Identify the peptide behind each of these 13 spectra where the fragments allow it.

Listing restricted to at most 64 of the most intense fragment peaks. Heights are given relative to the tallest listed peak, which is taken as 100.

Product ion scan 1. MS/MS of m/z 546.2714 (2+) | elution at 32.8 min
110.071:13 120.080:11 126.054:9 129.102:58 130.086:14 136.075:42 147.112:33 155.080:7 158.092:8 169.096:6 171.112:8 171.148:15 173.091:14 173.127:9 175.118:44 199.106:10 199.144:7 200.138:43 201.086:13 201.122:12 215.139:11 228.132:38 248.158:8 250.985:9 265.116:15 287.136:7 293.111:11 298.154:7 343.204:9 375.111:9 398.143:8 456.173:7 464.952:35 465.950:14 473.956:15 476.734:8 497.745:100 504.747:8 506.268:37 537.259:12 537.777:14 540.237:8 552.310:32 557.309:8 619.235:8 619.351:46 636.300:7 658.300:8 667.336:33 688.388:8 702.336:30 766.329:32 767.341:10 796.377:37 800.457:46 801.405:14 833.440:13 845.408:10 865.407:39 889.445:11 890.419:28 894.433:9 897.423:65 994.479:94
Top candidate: PPTEDTYLR
Est. probability: 0.99
What each peak is: 497.745 = y8²⁺, 994.479 = y8, 897.423 = y7, 175.118 = y1, 136.075 = imm Y, 796.377 = y6, 667.336 = y5, 552.310 = y4, 537.259 = precursor-H2O²⁺, 158.092 = y1-NH3

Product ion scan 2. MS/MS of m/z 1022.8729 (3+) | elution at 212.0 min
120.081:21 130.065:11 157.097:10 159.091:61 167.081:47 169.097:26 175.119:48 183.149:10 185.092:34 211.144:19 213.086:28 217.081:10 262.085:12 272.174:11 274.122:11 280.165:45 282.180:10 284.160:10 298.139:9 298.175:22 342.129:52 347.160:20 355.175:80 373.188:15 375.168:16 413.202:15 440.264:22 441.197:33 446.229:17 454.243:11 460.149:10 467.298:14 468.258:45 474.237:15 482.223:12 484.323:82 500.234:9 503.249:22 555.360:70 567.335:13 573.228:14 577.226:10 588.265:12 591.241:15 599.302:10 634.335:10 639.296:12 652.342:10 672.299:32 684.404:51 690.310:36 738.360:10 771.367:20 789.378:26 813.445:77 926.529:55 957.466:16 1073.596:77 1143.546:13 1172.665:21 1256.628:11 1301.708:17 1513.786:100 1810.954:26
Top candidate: VSETC(cam)IVPAWLPSLPDEVFLEEAPLVR
Est. probability: 0.99
What each peak is: 1513.786 = y13, 484.323 = y4, 355.175 = internal-PAW, 1073.596 = y9, 813.445 = y7, 555.360 = y5, 159.091 = imm W, 926.529 = y8, 342.129 = internal-PDE, 684.404 = y6, 175.119 = y1, 167.081 = internal-PS-H2O, 280.165 = internal-LPS-H2O, 468.258 = internal-PAWL, 690.310 = b6, 185.092 = internal-PS, 441.197 = internal-PDEV, 672.299 = b6-H2O, 213.086 = internal-PD, 789.378 = b7, 1810.954 = y16, 169.097 = b2-H2O, 298.175 = internal-LPS, 120.081 = imm F, 1172.665 = y10, 771.367 = b7-H2O, 211.144 = internal-LP, 1301.708 = y11, 375.168 = internal-TC(cam)I, 957.466 = b9, 474.237 = internal-TC(cam)IV, 373.188 = internal-C(cam)IV, 413.202 = internal-SLPD, 467.298 = y4-NH3, 1143.546 = b10, 639.296 = internal-PSLPDE, 262.085 = internal-TC(cam), 588.265 = internal-PDEVF, 274.122 = internal-C(cam)I, 454.243 = internal-VPAW, 1256.628 = b11, 183.149 = internal-LP-CO, 157.097 = internal-PS-CO, 652.342 = internal-PAWLPS, 577.226 = b5, 282.180 = internal-APL, 217.081 = internal-SE, 298.139 = b3-H2O

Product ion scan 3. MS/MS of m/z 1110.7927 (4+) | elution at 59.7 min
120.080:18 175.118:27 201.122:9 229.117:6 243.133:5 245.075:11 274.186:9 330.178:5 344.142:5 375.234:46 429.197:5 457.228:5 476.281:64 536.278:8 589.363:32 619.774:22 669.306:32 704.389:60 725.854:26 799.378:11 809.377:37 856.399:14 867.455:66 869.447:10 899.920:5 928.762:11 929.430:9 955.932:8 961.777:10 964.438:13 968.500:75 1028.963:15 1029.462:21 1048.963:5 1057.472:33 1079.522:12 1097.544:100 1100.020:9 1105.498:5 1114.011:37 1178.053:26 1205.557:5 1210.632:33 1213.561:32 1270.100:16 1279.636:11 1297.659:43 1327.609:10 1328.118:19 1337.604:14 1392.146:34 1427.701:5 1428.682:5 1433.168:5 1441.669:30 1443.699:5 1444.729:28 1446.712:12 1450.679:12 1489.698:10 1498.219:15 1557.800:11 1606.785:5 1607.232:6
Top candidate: VADHIGSEHYEVLFNSEEGIQALDEVIFSLETYDITTVR as its M+1 isotope
Est. probability: 0.90
What each peak is: 1097.544 = y9, 968.500 = y8, 867.455 = y7, 476.281 = y4, 704.389 = y6, 375.234 = y3, 1297.659 = y11, 809.377 = b8, 1114.011 = b20²⁺, 1392.146 = b25²⁺, 1210.632 = y10, 1057.472 = b19²⁺, 1213.561 = b22²⁺, 669.306 = b12²⁺, 589.363 = y5, 1441.669 = b26²⁺, 1444.729 = y12, 175.118 = y1, 1178.053 = b21²⁺, 725.854 = b13²⁺, 619.774 = b11²⁺, 1029.462 = b18²⁺ 13C, 1328.118 = b24²⁺ 13C, 120.080 = imm F, 1270.100 = b23²⁺, 1028.963 = b18²⁺, 1498.219 = b27²⁺, 856.399 = b15²⁺, 1337.604 = b12, 964.438 = b17²⁺, 1079.522 = y9-H2O, 1450.679 = b13, 799.378 = b14²⁺, 1279.636 = y11-H2O, 1557.800 = y13, 245.075 = internal-DE, 1327.609 = b24²⁺, 1489.698 = b27-NH3²⁺, 201.122 = internal-SL, 274.186 = y2, 955.932 = b17-NH3²⁺, 536.278 = b5, 229.117 = internal-EV, 1048.963 = b19-NH3²⁺, 899.920 = b16²⁺, 344.142 = internal-DEV, 1427.701 = y12-NH3, 457.228 = internal-LDEV, 1105.498 = b20-NH3²⁺, 243.133 = internal-LE, 1433.168 = b26-NH3²⁺, 429.197 = internal-EEGI

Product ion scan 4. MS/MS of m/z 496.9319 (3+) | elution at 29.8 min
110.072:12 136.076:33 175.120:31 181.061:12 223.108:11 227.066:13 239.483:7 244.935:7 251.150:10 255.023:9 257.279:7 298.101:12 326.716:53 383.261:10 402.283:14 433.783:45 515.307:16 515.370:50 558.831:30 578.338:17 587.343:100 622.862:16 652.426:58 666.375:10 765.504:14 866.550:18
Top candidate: EDAGSYTLHIVKR
Est. probability: 0.99
What each peak is: 587.343 = y10²⁺, 652.426 = y5, 326.716 = y5²⁺, 515.370 = y4, 433.783 = y7²⁺, 136.076 = imm Y, 175.120 = y1, 558.831 = y9²⁺, 866.550 = y7, 578.338 = y10-H2O²⁺, 622.862 = y11²⁺, 515.307 = y8²⁺, 765.504 = y6, 402.283 = y3, 227.066 = b2-H2O, 110.072 = imm H, 298.101 = b3-H2O, 251.150 = internal-LH, 383.261 = y6²⁺

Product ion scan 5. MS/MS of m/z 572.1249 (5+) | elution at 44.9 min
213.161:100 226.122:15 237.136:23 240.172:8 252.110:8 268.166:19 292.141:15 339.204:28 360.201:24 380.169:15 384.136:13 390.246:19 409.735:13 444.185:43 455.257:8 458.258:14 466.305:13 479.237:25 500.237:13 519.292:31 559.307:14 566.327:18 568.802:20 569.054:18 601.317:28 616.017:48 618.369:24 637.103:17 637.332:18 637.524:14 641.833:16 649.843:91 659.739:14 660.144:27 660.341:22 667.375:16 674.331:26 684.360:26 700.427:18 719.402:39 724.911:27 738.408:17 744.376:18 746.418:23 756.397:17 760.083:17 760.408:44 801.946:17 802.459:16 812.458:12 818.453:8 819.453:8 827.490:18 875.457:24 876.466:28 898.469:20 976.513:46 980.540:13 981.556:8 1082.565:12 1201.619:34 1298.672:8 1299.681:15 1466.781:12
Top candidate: VLVPGIPGHHAAIKPAPPQTEQVESKR
Est. probability: 0.90
What each peak is: 213.161 = b2, 649.843 = y11²⁺, 976.513 = y8, 1201.619 = y10, 519.292 = y4, 601.317 = y10²⁺, 618.369 = y5, 875.457 = y7, 746.418 = y6, 268.166 = internal-PGI, 390.246 = y3, 566.327 = b12-H2O²⁺, 760.083 = y21³⁺, 292.141 = internal-PGH, 500.237 = internal-PGHHA, 466.305 = b5, 1082.565 = y20-NH3²⁺, 1466.781 = y13, 1298.672 = y11

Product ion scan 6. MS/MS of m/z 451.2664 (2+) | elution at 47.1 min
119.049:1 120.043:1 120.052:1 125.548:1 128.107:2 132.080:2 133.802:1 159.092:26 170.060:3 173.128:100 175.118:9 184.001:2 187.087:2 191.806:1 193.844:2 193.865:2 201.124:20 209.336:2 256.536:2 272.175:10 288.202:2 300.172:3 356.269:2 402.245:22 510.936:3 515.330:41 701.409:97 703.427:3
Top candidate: SLWLNIR
Est. probability: 0.90
Close rivals: SLWLNLR (0.10)
The I/L forms fit the peaks equally well.
What each peak is, assuming the first: 173.128 = a2, 701.409 = y5, 515.330 = y4, 159.092 = imm W, 402.245 = y3, 201.124 = b2, 272.175 = internal-LW-CO, 175.118 = y1, 300.172 = internal-LW, 288.202 = y2

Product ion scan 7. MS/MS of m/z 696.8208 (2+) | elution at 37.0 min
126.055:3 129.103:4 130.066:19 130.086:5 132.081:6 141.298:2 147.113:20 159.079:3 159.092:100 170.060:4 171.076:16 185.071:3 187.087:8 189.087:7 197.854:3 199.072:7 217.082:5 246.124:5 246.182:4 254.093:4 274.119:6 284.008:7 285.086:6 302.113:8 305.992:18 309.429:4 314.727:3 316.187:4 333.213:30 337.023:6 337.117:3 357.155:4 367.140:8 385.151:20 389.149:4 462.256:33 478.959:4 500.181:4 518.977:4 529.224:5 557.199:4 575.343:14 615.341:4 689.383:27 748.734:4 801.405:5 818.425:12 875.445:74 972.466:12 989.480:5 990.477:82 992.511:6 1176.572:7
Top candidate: ESWN(deam)GENIESVK
Est. probability: 0.99
What each peak is: 159.092 = imm W, 990.477 = y9, 875.445 = y8, 462.256 = y4, 333.213 = y3, 689.383 = y6, 147.113 = y1, 385.151 = b3-H2O, 575.343 = y5, 972.466 = y9-H2O, 818.425 = y7, 302.113 = internal-WN(deam), 199.072 = b2-H2O, 189.087 = a2, 274.119 = internal-SW, 130.086 = y1-NH3, 217.082 = b2, 801.405 = y7-NH3, 246.124 = internal-SW-CO, 500.181 = b4-H2O, 129.103 = y1-H2O, 557.199 = b5-H2O, 246.182 = y2, 316.187 = y3-NH3, 389.149 = internal-SWN(deam)

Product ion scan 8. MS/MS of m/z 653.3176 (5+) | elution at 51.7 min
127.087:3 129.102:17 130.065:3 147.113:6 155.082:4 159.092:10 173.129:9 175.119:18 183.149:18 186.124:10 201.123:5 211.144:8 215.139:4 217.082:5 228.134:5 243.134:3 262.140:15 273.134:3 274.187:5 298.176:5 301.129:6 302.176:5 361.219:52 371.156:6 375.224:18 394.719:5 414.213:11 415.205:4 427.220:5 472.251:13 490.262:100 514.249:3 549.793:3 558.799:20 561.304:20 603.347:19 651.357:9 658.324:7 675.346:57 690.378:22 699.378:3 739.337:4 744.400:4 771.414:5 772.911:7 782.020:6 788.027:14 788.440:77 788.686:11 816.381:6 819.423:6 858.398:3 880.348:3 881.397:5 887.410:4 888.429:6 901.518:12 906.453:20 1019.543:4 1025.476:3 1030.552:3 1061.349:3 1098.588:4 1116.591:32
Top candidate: C(cam)VVRVEEC(cam)RGPTDC(cam)GWGKPISESLESVR
Est. probability: 0.90
What each peak is: 490.262 = y4, 361.219 = y3, 1116.591 = y10, 690.378 = y6, 906.453 = y8, 558.799 = y10²⁺, 603.347 = y5, 183.149 = internal-PI-CO, 175.119 = y1, 472.251 = y4-H2O, 186.124 = internal-GK, 159.092 = imm W, 173.129 = internal-IS-CO, 651.357 = y12²⁺, 211.144 = internal-PI, 772.911 = y14²⁺, 301.129 = internal-GWG, 819.423 = y7, 371.156 = internal-GPTD, 298.176 = internal-PIS, 302.176 = y5²⁺, 427.220 = internal-PISE, 217.082 = internal-TD, 274.187 = y2, 201.123 = internal-IS, 887.410 = b23³⁺, 155.082 = internal-GP, 744.400 = y13²⁺, 1019.543 = y9, 1098.588 = y10-H2O, 215.139 = internal-LE-CO, 549.793 = y10-H2O²⁺, 127.087 = internal-GP-CO, 514.249 = internal-PISES, 243.134 = internal-LE, 858.398 = b22³⁺

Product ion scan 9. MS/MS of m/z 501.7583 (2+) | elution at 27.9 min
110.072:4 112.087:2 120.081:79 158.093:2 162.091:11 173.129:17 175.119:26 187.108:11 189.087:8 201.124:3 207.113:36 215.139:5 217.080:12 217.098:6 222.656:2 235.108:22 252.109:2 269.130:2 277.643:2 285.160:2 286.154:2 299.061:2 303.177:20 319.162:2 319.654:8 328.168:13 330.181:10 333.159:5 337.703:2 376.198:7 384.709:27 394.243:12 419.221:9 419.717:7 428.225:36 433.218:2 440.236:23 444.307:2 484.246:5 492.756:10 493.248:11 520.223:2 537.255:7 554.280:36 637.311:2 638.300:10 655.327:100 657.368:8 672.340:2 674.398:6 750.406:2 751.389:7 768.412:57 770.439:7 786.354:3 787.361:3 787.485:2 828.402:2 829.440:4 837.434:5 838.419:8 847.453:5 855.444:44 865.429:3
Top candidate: FSLTNHQR
Est. probability: 0.99
What each peak is: 655.327 = y5, 120.081 = imm F, 768.412 = y6, 855.444 = y7, 554.280 = y4, 207.113 = a2, 428.225 = y7²⁺, 384.709 = y6²⁺, 175.119 = y1, 440.236 = y3, 235.108 = b2, 303.177 = y2, 173.129 = internal-SL-CO, 328.168 = y5²⁺, 493.248 = precursor-NH3²⁺, 492.756 = precursor-H2O²⁺, 638.300 = y5-NH3, 330.181 = b3-H2O, 419.221 = y7-H2O²⁺, 319.654 = y5-NH3²⁺, 838.419 = y7-NH3, 419.717 = y7-NH3²⁺, 376.198 = y6-NH3²⁺, 751.389 = y6-NH3, 537.255 = y4-NH3, 217.098 = b2-H2O, 215.139 = internal-LT, 837.434 = y7-H2O, 110.072 = imm H, 201.124 = internal-SL, 750.406 = y6-H2O, 158.093 = y1-NH3, 112.087 = imm R-NH3, 319.162 = y5-H2O²⁺, 252.109 = internal-NH, 269.130 = y4-NH3²⁺, 828.402 = b7, 637.311 = y5-H2O, 277.643 = y4²⁺, 286.154 = y2-NH3

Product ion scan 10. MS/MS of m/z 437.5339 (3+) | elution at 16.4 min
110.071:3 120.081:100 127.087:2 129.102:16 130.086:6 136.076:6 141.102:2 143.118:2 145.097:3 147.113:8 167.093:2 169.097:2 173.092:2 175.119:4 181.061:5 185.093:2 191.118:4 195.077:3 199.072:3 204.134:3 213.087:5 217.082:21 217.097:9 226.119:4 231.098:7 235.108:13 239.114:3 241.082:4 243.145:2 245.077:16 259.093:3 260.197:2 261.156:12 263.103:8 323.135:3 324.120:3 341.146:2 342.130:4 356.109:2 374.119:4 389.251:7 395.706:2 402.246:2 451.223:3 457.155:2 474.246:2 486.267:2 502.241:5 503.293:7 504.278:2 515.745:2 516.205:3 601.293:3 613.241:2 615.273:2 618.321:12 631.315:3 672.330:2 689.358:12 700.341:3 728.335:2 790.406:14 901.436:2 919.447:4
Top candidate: FDEETAN(deam)NKGGK
Est. probability: 0.50
Close rivals: FDEETANN(deam)KGGK (0.50)
The site of the modification is ambiguous.
What each peak is, assuming the first: 120.081 = imm F, 217.082 = internal-DE-CO, 245.077 = internal-DE, 129.102 = y1-H2O, 790.406 = y8, 235.108 = a2, 689.358 = y7, 618.321 = y6, 261.156 = y3, 263.103 = b2, 147.113 = y1, 503.293 = y5, 389.251 = y4, 231.098 = internal-ET, 130.086 = y1-NH3, 213.087 = internal-ET-H2O, 919.447 = y9, 374.119 = internal-DEE, 241.082 = internal-EE-H2O, 204.134 = y2, 145.097 = internal-TA-CO, 259.093 = internal-EE, 601.293 = y6-NH3, 451.223 = y9-H2O²⁺, 395.706 = y8²⁺, 901.436 = y9-H2O, 173.092 = internal-TA, 486.267 = y5-NH3, 243.145 = y3-H2O, 356.109 = internal-DEE-H2O, 672.330 = y7-NH3, 515.745 = y10-H2O²⁺

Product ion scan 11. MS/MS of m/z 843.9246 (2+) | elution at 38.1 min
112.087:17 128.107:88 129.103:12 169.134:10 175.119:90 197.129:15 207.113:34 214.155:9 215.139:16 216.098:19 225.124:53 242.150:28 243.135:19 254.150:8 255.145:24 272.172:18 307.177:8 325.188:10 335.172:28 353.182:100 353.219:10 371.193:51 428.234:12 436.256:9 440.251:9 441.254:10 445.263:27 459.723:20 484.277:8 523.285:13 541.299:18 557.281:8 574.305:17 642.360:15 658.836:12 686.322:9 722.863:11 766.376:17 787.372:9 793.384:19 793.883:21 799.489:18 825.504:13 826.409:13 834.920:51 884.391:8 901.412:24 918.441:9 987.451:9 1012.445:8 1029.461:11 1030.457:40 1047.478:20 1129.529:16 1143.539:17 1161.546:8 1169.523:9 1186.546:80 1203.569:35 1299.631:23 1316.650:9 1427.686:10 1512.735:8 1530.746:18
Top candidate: (ac)-LSQIGVENTEENRR
Est. probability: 0.99
What each peak is: 353.182 = b3-H2O, 175.119 = y1, 128.107 = a1, 1186.546 = y10-NH3, 225.124 = b2-H2O, 834.920 = precursor-H2O²⁺, 371.193 = b3, 1030.457 = y8-NH3, 1203.569 = y10, 242.150 = internal-QI, 445.263 = y3, 901.412 = y7-NH3, 1299.631 = y11-NH3, 459.723 = y7²⁺, 1047.478 = y8, 216.098 = internal-SQ, 243.135 = b2, 541.299 = b5, 766.376 = y13²⁺, 112.087 = imm R-NH3, 574.305 = y4, 215.139 = a2, 1129.529 = y9-NH3, 523.285 = b5-H2O, 658.836 = y11²⁺, 428.234 = y3-NH3, 1029.461 = y8-H2O, 722.863 = y12²⁺, 1427.686 = y12-NH3, 918.441 = y7, 1316.650 = y11, 686.322 = y5-NH3, 214.155 = internal-QI-CO, 787.372 = y6-NH3, 557.281 = y4-NH3, 1512.735 = b13, 484.277 = b4

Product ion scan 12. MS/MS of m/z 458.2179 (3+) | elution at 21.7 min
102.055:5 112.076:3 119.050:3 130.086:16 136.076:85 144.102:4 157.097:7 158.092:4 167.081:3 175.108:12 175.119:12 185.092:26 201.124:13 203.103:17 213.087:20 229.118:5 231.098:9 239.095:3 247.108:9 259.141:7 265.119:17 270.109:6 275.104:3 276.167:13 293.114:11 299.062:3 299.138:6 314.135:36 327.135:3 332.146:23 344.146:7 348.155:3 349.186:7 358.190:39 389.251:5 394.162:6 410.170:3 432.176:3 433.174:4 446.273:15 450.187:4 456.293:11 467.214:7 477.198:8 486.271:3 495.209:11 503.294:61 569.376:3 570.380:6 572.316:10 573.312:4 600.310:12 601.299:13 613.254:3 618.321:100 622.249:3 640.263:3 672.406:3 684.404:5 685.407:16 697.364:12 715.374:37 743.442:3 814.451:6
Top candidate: TTEYYPN(deam)GGLTR
Est. probability: 0.99
What each peak is: 618.321 = y6, 136.076 = imm Y, 503.294 = y5, 358.190 = y7²⁺, 715.374 = y7, 314.135 = b3-H2O, 185.092 = b2-H2O, 332.146 = b3, 213.087 = internal-PN(deam), 265.119 = internal-EY-CO, 203.103 = b2, 446.273 = y4, 276.167 = y2, 601.299 = y6-NH3, 697.364 = y7-H2O, 175.119 = y1, 600.310 = y6-H2O, 175.108 = a2, 293.114 = internal-EY, 495.209 = b4, 231.098 = internal-TE, 477.198 = b4-H2O, 467.214 = a4, 259.141 = y2-NH3, 349.186 = y7-H2O²⁺, 394.162 = internal-TEY, 270.109 = internal-PN(deam)G, 299.138 = internal-YY-CO, 389.251 = y3, 102.055 = imm E, 433.174 = internal-YPN(deam)G, 158.092 = y1-NH3, 327.135 = internal-YY, 486.271 = y5-NH3, 640.263 = b5-H2O, 275.104 = internal-EY-H2O

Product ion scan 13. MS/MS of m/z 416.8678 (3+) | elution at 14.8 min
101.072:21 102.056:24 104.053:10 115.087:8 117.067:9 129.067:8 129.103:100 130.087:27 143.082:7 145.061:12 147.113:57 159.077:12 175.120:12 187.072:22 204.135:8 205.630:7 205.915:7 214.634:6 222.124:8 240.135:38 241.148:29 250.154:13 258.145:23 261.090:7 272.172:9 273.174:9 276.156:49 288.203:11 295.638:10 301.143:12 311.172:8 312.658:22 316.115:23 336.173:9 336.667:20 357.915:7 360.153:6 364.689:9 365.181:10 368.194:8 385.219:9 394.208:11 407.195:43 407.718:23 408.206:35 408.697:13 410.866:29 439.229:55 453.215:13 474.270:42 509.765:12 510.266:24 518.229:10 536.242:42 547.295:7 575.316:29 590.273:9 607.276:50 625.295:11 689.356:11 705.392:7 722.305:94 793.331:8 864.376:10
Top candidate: QKQAADAEMEK
Est. probability: 0.99
What each peak is: 129.103 = y1-H2O, 722.305 = y6, 147.113 = y1, 439.229 = b4-NH3, 607.276 = y5, 276.156 = y2, 407.195 = y3, 536.242 = y4, 240.135 = b2-NH3, 410.866 = precursor-H2O³⁺, 130.087 = y1-NH3, 510.266 = b5-NH3, 102.056 = imm E, 316.115 = internal-DAE, 258.145 = y2-H2O, 312.658 = b6-H2O²⁺, 187.072 = internal-AD, 101.072 = a1, 159.077 = internal-AD-CO, 625.295 = b6-NH3, 518.229 = y4-H2O, 864.376 = y8, 104.053 = imm M, 385.219 = b3, 368.194 = b3-NH3, 793.331 = y7, 115.087 = internal-AA-CO, 143.082 = internal-AA, 261.090 = internal-EM

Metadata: Sample source (organism): Homo sapiens. Digestion of the proteins employed trypsin. Fragmented by HCD.